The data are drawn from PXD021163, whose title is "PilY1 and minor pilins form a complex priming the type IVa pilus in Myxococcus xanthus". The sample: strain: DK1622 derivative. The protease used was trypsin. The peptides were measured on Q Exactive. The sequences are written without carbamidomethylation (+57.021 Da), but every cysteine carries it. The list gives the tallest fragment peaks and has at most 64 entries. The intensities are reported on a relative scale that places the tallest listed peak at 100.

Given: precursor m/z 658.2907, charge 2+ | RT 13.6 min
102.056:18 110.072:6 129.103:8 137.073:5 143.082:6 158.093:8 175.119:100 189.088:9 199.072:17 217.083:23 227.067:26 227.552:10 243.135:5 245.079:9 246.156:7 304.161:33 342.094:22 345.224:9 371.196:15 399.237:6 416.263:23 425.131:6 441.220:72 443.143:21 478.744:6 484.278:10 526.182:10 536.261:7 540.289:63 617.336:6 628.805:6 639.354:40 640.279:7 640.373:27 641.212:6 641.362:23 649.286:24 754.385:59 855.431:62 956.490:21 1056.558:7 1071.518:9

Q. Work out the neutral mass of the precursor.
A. 1314.567 Da, from (m/z − 1.00728) × 2.

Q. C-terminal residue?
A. Residue: arginine (R).

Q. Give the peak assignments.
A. 175.119 -> y1, 441.220 -> y3, 540.289 -> y4, 855.431 -> y7, 754.385 -> y6, 639.354 -> y5, 304.161 -> y2, 227.067 -> b2-H2O, 649.286 -> p-H2O(2+), 217.083 -> a2, 342.094 -> b3-H2O, 443.143 -> b4-H2O, 956.490 -> y8, 102.056 -> a1, 1071.518 -> y9, 245.079 -> b2, 158.093 -> y1-NH3, 536.261 -> y9(2+), 478.744 -> y8(2+), 110.072 -> imm. H

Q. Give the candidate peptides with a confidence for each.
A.
1. EDDTTDVVHER: almost certain

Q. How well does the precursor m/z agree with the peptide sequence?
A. The calculated value is m/z 658.2917, and the resulting error is -1.5 ppm.

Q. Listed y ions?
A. y1, y2, y3, y4, y5, y6, y7, y8 and y9.

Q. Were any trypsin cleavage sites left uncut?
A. No missed sites.

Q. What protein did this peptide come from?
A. Uncharacterized protein (MXAN_7233, Q1CW77), residues 194 to 204.